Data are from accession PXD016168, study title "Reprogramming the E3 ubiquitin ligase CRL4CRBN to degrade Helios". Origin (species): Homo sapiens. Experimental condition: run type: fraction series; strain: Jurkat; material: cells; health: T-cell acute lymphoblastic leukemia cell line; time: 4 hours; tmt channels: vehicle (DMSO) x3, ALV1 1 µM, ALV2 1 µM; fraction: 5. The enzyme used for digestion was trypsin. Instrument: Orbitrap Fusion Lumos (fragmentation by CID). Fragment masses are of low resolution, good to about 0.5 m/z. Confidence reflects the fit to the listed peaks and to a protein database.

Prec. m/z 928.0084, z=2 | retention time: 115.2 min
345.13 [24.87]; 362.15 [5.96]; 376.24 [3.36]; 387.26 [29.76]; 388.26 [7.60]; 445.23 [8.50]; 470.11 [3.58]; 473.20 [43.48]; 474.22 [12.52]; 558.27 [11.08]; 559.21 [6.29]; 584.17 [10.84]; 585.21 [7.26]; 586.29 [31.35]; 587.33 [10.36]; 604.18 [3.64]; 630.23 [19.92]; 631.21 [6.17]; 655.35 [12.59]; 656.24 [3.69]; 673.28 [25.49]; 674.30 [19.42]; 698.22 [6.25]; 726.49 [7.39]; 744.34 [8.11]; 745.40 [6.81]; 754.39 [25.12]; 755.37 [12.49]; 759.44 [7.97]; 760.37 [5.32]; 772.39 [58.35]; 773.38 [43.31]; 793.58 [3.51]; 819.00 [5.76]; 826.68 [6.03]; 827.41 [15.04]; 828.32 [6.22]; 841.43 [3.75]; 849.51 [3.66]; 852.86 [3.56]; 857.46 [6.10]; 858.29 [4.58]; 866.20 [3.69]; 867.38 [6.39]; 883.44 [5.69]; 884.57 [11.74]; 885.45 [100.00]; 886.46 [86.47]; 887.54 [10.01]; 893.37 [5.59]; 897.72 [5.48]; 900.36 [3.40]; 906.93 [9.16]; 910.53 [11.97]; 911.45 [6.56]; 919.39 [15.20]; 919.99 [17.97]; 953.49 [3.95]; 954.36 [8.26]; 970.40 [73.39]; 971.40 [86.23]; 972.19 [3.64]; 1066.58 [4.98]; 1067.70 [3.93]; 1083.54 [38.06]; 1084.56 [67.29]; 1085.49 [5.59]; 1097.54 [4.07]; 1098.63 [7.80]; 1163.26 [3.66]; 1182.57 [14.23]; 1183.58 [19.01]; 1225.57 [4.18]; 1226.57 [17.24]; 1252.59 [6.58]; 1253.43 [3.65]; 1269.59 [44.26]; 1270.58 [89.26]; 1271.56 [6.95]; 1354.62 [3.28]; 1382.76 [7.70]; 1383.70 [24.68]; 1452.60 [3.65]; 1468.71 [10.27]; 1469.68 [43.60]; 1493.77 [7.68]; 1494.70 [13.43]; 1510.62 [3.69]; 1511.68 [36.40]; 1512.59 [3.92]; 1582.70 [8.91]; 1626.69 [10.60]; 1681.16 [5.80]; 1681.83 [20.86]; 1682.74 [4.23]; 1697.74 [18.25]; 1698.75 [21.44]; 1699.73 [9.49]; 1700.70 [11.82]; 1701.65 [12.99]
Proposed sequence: [TMT6plex]-DQISVLPNEQDLVR
Match probability: 99%
PTMs: a TMT 6/10/11-plex tag on the N-terminus | Mass error: -1.5 ppm | Intensity explained: 41% | From protein: C-Jun-amino-terminal kinase-interacting protein 4 (SPAG9, O60271)
Ion assignments: 885.45: b6, 970.40: y8, 772.39: b5, 1269.59: y11, 473.20: b2, 1083.54: y9, 586.29: b3, 387.26: y3, 673.28: b4, 754.39: b5-H2O, 345.13: b1, 630.23: y5, 1182.57: y10, 655.35: b4-H2O, 474.22: b2 13C, 558.27: a3, 587.33: b3 13C, 1468.71: b11, 445.23: a2, 744.34: a5, 759.44: y6, 1382.76: y12, 1493.77: y13-NH3, 388.26: y3 13C, 1252.59: y11-NH3, 867.38: b6-H2O, 631.21: y5 13C, 857.46: a6, 1066.58: y9-NH3, 1225.57: b9, 953.49: y8-NH3, 1067.70: y9-NH3 13C, 1253.43: y11-NH3 13C